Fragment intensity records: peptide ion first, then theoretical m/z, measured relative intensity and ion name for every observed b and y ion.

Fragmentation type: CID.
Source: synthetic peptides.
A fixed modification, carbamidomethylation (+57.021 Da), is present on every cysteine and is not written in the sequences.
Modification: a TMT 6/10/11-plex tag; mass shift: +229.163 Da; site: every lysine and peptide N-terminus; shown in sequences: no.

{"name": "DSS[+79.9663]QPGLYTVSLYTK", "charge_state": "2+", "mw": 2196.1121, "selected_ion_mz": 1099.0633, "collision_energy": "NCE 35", "masses": [345.1971, 376.2757, 432.2292, 477.3234, 599.2275, 602.3448, 640.3867, 658.8868, 727.2861, 735.9239, 753.4708, 799.9532, 824.3389, 840.5028, 881.3604, 883.4524, 926.9684, 939.5712, 994.4444, 1040.6189, 1157.5077, 1203.6823, 1258.5554, 1316.7664, 1357.6238, 1373.7878, 1470.8406, 1557.7399, 1598.8992, 1720.8032, 1852.9296], "heights": [5, 12, 3, 5, 2, 2, 9, 1, 3, 2, 5, 1, 2, 16, 2, 2, 3, 7, 7, 100, 6, 10, 1, 3, 2, 4, 33, 1, 8, 1, 2], "label": ["b1", "y1", "b2", "y2", "b3", "y8++", "y3", "y9++", "b4", "y11++", "y4", "y12++", "b5", "y5", "b6", "y13++", "y14++", "y6", "b7", "y7", "b8", "y8", "b9", "y9", "b10", "y10", "y11", "b12", "y12", "b13", "y14"]}

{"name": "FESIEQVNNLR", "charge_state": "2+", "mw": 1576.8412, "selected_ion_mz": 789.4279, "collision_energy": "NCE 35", "masses": [288.2030, 308.1823, 377.2386, 402.2459, 506.2812, 516.2889, 536.7909, 593.3132, 601.3122, 615.3573, 706.3973, 743.4158, 835.4399, 872.4584, 963.4985, 985.5425, 1062.5669, 1072.5746, 1176.6099, 1201.6172, 1290.6527, 1403.7368], "heights": [7, 1, 46, 9, 100, 28, 3, 57, 1, 21, 56, 85, 78, 47, 46, 15, 29, 56, 10, 26, 7, 16], "label": ["y2", "y5++", "b1", "y3", "b2", "y4", "y9++", "b3", "y10++", "y5", "b4", "y6", "b5", "y7", "b6", "y8", "b7", "y9", "b8", "y10", "b9", "b10"]}

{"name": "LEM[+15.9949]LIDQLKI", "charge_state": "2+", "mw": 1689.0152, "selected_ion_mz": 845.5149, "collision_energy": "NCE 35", "masses": [343.2543, 472.2969, 489.3598, 602.4438, 619.3323, 674.3914, 730.5024, 732.4163, 779.9676, 845.5004, 958.6135, 960.5273, 1071.6975, 1088.5859, 1201.6699, 1218.7329, 1347.7755], "heights": [8, 23, 27, 15, 10, 3, 80, 57, 100, 2, 18, 58, 10, 5, 5, 12, 7], "label": ["b1", "b2", "y2", "y3", "b3", "y9++", "y4", "b4", "b9++", "b5", "y6", "b6", "y7", "b7", "b8", "y8", "y9"]}